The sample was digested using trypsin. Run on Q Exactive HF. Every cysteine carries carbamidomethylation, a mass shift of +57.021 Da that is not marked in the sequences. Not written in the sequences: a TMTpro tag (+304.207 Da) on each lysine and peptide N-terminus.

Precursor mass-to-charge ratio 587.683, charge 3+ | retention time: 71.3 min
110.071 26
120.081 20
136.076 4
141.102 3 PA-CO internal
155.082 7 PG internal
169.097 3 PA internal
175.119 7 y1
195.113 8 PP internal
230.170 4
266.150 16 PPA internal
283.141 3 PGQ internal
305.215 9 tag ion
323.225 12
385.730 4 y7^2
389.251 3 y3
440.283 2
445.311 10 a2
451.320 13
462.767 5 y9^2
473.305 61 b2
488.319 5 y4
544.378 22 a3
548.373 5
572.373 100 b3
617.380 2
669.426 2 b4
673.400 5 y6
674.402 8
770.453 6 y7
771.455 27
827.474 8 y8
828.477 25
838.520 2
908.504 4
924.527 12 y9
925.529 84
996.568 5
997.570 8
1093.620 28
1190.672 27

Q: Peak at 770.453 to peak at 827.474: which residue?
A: gap=57.021; residue=glycine (G); residue mass=57.021

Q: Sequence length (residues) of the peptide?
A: Its length is 15 residues.

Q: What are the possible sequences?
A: PAVPPAPGPGQVTLR
Confidence in the match: almost certain, 99%

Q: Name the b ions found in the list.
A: b2, b3 and b4.

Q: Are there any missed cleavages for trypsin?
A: Missed sites: 0.